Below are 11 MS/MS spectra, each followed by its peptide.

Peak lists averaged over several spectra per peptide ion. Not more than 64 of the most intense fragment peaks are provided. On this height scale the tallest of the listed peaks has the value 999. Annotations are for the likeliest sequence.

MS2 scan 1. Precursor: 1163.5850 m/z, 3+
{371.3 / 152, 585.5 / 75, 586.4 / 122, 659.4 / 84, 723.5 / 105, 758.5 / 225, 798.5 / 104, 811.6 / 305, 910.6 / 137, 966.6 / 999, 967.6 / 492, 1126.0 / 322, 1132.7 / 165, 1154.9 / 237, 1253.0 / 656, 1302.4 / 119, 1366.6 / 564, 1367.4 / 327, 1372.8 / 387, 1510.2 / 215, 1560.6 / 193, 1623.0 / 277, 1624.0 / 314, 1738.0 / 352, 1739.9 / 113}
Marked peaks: y9 = 966.6, y13 = 1372.8, y15 +SY = 1623.0, y16 +D = 1738.0, y25 2+ = 1253.0, y27 2+ +IN = 1366.6, y30 2+ +DTA = 1510.2, y31 2+ +T = 1560.6, y32 2+ +Q = 1624.0, b6 = 586.4, b8 +TA = 758.5, a7 = 659.4, y9 M+1 = 967.6
What it could be:
- GAIQTDTAINAGNSGGPLIDSYGHVIGVNTATFTR (probable)
Stretches of unproven order: G1-I3, T7-A8, I9-N10, A11-I19, S21-Y22, G23-I26, G27-R35

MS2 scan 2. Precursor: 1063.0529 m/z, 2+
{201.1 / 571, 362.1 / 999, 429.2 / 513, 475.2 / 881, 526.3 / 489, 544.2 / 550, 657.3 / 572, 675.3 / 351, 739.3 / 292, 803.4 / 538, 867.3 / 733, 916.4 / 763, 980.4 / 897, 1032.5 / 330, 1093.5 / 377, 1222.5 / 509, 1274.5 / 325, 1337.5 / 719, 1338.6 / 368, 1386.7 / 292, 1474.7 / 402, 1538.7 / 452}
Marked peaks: y7 = 867.3, y8 +L = 980.4, y9 +I = 1093.5, y10 +E = 1222.5, y11 +D = 1337.5, b4 = 475.2, b6 +LS = 675.3, b9 +LDE = 1032.5, b6-H2O = 657.3, y11 M+1 = 1338.6
What it could be:
- ILTFLSLDEILELEDSM[Oxidation]K (probable)
Stretches of unproven order: I1-F4, L5-S6, E12-K18

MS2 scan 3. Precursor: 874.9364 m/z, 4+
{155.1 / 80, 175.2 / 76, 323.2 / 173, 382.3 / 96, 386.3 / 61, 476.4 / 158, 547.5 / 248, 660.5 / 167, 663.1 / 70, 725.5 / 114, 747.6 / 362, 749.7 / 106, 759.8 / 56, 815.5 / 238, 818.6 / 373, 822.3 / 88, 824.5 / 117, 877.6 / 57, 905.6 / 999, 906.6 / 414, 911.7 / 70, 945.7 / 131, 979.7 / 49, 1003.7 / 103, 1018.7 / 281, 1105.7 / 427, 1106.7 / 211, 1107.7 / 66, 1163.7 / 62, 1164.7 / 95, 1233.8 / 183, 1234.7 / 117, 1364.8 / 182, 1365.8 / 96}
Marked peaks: y1 +R = 175.2, y4 +SLT = 476.4, y5 +A = 547.5, y6 +L = 660.5, y7 +S = 747.6, y8 +A = 818.6, y9 +S = 905.6, y10 +I = 1018.7, y11 +S = 1105.7, y12 +Q = 1233.8, y13 +M = 1364.8, b4 = 323.2, b8 = 725.5, b9 +V = 824.5, b10-H2O = 877.6, a5 = 382.3, y9 M+1 = 906.6, y11 M+1 = 1106.7, y12 M+1 = 1234.7, y13 M+1 = 1365.8
What it could be:
- GGAHSPFAVAISEEERHTQQMQSISASLASLTR (probable)
Protein: Phosphoenolpyruvate carboxykinase (ATP) (Q9SLZ0) | Taxon: Zea mays | Stretches of unproven order: G1-H4, S5-A8, A10-Q20, S30-T32

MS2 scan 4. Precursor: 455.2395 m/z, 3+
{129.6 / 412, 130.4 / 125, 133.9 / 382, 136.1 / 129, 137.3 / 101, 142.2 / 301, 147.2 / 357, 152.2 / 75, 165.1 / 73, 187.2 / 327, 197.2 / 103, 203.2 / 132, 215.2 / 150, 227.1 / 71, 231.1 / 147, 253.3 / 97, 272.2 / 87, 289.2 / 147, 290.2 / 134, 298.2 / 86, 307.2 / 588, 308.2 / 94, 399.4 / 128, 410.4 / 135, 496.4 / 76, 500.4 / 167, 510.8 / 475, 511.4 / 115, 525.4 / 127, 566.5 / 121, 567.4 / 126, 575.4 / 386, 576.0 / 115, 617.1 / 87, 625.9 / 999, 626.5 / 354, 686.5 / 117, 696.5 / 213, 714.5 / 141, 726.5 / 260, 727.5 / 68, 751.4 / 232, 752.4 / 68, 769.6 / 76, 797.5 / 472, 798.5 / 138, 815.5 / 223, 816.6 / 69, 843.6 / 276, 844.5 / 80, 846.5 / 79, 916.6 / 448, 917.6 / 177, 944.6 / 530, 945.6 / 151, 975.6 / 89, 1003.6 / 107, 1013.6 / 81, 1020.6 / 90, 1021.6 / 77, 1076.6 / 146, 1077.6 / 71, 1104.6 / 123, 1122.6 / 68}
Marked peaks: y1 +K = 147.2, y2 +C[Carbamidomethyl] = 307.2, y4 +AF = 525.4, y6 +PE = 751.4, y8 +IR = 1020.6, y8 2+ = 510.8, y9 2+ +E = 575.4, y10 2+ +T = 625.9, b2 +IT = 215.2, y2-H2O = 289.2, y9-H2O 2+ = 566.5, b2-H2O = 197.2, b5-H2O 2+ = 298.2, a2 = 187.2, y6 M+1 = 752.4
What it could be:
- ITEIRPEAFC[Carbamidomethyl]K (secure)
Stretches of unproven order: I4-R5, P6-E7, A8-F9

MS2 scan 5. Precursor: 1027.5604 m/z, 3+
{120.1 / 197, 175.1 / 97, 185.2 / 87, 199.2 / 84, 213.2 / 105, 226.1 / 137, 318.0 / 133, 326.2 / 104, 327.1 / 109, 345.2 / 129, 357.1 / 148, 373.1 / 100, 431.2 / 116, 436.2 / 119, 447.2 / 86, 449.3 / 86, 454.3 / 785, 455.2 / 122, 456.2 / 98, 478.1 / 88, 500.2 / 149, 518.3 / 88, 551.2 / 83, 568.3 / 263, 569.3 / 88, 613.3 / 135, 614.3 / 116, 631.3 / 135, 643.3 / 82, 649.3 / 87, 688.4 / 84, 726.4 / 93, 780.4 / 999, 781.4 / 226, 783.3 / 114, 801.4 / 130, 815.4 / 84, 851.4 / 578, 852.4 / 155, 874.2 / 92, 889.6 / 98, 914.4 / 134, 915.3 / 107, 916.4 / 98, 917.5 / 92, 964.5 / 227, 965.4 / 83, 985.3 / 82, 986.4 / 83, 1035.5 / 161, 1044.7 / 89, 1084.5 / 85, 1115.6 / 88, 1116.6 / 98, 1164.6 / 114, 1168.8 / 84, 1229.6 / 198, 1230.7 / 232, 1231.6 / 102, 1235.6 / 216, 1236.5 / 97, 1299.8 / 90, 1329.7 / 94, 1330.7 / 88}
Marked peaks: y3 +PLK = 357.1, y4 +P = 454.3, y5 +N = 568.3, y7 +PD = 780.4, y8 +A = 851.4, y9 +L = 964.5, y10 +A = 1035.5, y10 2+ = 518.3, y11 +E = 1164.6, y12 +A = 1235.6, b4 = 449.3, b6 +LS = 649.3, y4-H2O = 436.2, b4-H2O = 431.2, b6-H2O = 631.3, b8-H2O = 801.4, b9-H2O or b19-H2O 2+ = 914.4, b12-H2O or b23 2+ = 1115.6, immonium F = 120.1, y4 M+1 = 455.2, y5 M+1 = 569.3, y7 M+1 = 781.4, y8 M+1 = 852.4, y9 M+1 = 965.4, y12 M+1 = 1236.5
What it could be:
- FTSILSIGIGGSALGPQFVAEALAPDNPPLK (probable)
Stretches of unproven order: F1-I4, L5-S6, I7-V19, P25-D26, P29-K31

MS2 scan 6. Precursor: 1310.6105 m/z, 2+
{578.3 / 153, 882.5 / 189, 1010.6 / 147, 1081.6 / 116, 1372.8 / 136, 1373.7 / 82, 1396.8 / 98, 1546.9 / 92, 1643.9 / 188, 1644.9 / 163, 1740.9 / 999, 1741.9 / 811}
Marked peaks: y8 = 882.5, y9 +Q = 1010.6, y10 +A = 1081.6, y13 +GSF = 1372.8, y15 +SS = 1546.9, y16 +P = 1643.9, y17 +P = 1740.9, y13 M+1 = 1373.7, y16 M+1 = 1644.9, y17 M+1 = 1741.9
What it could be:
- FDVVANSFPPSSGSFAQGYMADVAR (probable)
Stretches of unproven order: F1-F8, G13-F15, G18-R25

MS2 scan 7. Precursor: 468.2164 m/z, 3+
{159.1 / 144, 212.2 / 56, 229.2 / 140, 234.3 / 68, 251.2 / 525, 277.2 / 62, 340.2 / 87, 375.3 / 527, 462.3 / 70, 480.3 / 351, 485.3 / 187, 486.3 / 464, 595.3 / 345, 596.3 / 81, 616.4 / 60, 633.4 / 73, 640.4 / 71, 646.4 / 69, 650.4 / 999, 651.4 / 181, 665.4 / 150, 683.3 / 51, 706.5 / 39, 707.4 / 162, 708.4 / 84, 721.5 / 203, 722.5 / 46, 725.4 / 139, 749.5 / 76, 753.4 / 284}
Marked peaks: y3 +EAR = 375.3, y5 +FQ = 650.4, y6 +A = 721.5, b2 +HL = 251.2, b4 +ND = 480.3, b5 +D = 595.3, b7 +SA = 753.4, y2-NH3 = 229.2, y4-H2O = 485.3, y4-NH3 = 486.3, b6-NH3 = 665.4, a7 = 725.4, b5 M+1 = 596.3, y5 M+1 = 651.4, y6 M+1 = 722.5
What it could be:
- HLNDDSAFQEAR (secure)
Stretches of unproven order: H1-L2, N3-D4, F8-Q9, E10-R12

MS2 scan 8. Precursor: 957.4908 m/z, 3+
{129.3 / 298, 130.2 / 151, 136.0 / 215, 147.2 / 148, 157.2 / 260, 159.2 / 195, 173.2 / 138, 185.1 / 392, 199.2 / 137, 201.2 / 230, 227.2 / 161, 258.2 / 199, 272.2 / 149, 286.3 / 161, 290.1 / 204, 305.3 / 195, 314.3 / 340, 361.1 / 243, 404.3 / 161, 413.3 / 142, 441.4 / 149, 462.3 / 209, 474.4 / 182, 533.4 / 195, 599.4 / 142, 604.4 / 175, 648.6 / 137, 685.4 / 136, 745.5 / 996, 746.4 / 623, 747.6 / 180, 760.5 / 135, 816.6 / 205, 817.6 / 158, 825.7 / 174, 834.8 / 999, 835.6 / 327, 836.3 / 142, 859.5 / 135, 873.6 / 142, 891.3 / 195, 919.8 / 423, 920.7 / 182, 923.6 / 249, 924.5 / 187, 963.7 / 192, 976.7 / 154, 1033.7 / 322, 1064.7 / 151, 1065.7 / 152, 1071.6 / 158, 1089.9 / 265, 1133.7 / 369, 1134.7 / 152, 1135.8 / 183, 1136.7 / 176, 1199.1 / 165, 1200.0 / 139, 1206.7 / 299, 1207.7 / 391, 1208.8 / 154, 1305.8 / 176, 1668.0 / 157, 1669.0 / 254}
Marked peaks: y1 +K = 147.2, y3 +GT = 305.3, y4 +V = 404.3, y6 +PF = 648.6, y7 +P = 745.5, y8 +A = 816.6, y9 +F = 963.7, y10 +T = 1064.7, y11 +A = 1135.8, y12 +A = 1206.7, y13 +V = 1305.8, y17 = 1668.0, y17 2+ = 834.8, y18 2+ +L = 891.3, y19 2+ +G = 919.8, y21 2+ +N[Deamidated]L = 1033.7, y23 2+ +SL = 1133.7, y24 2+ +M = 1199.1, b2 +LA = 185.1, b3 +E = 314.3, b4 +C[Carbamidomethyl] = 474.4, y17-H2O 2+ = 825.7, b17-H2O 2+ = 859.5, a2 = 157.2, a3 = 286.3, y7 M+1 = 746.4
What it could be:
- LAEC[Carbamidomethyl]MSLN[Deamidated]LGLPGAHVAATFAPPFVGTK (secure)
Stretches of unproven order: L1-A2, S6-L7, N8-L9, P12-H15, P23-F24, G26-T27

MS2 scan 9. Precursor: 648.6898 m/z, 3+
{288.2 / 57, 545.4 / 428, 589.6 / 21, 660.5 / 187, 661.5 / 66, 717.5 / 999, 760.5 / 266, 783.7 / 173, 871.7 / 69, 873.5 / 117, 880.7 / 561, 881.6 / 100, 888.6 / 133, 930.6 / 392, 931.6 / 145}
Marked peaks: y2 +IR = 288.2, y5 +ASV = 545.4, y6 +D = 660.5, y7 +G = 717.5, y15 2+ = 783.7, y17 2+ +PP = 880.7, y17-H2O 2+ = 871.7, y6 M+1 = 661.5
What it could be:
- IAPPHEGIELGIGDASVIR (probable)
Stretches of unproven order: I1-A2, H5-I12, A15-V17, I18-R19

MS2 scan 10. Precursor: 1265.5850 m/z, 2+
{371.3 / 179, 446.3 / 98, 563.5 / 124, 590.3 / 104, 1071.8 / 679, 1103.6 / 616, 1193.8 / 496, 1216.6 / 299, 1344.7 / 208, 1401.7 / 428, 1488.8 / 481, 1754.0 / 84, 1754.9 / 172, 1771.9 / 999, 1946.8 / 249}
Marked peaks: y4 = 446.3, y10 = 1103.6, y11 +I = 1216.6, y13 +GA = 1344.7, y14 +G = 1401.7, y15 +S = 1488.8, y17 +PW = 1771.9, y21 2+ = 1071.8, y23 2+ +PM[Oxidation] = 1193.8, y17-H2O = 1754.0, y17-NH3 = 1754.9, b4-H2O = 371.3
What it could be:
- GSPM[Oxidation]PVSSPWSGGAIAENNDNIASR (probable)
Stretches of unproven order: G1-S2, P3-M4, P5-S8, P9-W10, G13-A14, A16-N21, I22-R25

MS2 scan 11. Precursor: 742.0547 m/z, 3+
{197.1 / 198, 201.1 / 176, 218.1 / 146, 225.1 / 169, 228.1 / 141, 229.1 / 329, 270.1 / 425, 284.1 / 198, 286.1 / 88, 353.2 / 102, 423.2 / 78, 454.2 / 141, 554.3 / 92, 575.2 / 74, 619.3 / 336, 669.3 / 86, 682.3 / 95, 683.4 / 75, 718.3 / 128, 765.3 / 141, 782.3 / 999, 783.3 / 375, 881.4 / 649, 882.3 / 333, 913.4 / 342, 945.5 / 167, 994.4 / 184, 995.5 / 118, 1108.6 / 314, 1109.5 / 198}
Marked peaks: y2 +AK = 218.1, y7 = 782.3, y8 +V = 881.4, y9 +L = 994.4, y10 +N = 1108.6, y17 2+ = 913.4, b3 +GLV = 270.1, b7 = 682.3, y2-NH3 = 201.1, y7-NH3 = 765.3, y12-NH3 2+ or y12-H2O 2+ = 669.3, y7 M+1 = 783.3, y8 M+1 = 882.3, y9 M+1 = 995.5, y10 M+1 = 1109.5
What it could be:
- GLVEPVSSTFVNLVNADYTAK (probable)
Stretches of unproven order: G1-V3, P5-S7, S8-V11, N15-T19, A20-K21

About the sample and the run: The sample was prepared from Zea mays. Spectra were acquired by HCD fragmentation. Fragment tolerance: 0.5 m/z.